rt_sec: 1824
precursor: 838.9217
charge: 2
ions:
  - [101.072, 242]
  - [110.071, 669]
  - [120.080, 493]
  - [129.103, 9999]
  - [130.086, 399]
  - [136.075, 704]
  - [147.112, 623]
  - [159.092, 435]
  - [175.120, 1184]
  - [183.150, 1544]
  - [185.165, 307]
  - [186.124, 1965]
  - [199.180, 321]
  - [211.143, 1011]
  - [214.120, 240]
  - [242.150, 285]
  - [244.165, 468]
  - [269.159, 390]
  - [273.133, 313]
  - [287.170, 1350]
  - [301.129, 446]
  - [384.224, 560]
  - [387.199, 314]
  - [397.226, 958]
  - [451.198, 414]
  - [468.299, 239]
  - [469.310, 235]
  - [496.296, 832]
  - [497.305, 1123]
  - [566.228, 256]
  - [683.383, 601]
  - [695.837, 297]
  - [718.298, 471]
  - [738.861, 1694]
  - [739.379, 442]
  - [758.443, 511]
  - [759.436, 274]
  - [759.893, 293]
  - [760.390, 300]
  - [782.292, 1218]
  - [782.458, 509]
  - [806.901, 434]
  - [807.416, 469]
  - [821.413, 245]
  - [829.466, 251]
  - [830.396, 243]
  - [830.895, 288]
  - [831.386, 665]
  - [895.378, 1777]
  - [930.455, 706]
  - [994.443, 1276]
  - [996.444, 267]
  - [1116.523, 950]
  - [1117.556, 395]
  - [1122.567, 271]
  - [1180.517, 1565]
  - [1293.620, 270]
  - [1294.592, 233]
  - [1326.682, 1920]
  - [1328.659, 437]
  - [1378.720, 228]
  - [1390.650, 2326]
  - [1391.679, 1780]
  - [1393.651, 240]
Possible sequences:
#1 TGKPIWVISEDM(ox)ER, very strong
Modifications: oxidation on M12
Calculated monoisotopic mass: 1675.8240 Da
Precursor error: +2.9 ppm
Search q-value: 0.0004
Measured neutral mass: 1675.829 Da
Peak annotations: imm(W) 159.092, y1 175.120, b3-18 269.159, b3 287.170, b4 384.224, y3-64 387.199, y3 451.198, a5 469.310, b5 497.305, y4 566.228, b6 683.383, y11^2+ 695.837, y6-64 718.298, y12^2+ 759.893, y12^2+ isotope 760.390, y6 782.292, b7 782.458, parent-17^2+ 830.396, parent-17^2+ isotope 830.895, y7-64 831.386, y7 895.378, y8-64 930.455, y8 994.443, y9-64 1116.523, y9 1180.517, y10 1293.620, y11 1390.650

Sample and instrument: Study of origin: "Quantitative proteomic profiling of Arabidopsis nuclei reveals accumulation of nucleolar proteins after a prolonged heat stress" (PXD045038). The origin of the sample is Arabidopsis thaliana. Recorded for this sample: strain: Col-0; material: seedling nuclei; time: 15-day-old seedlings; medium: MS medium with 1% sucrose; extract: nuclear protein extract. The enzyme used for digestion was trypsin. The measurements were made on Q Exactive Plus.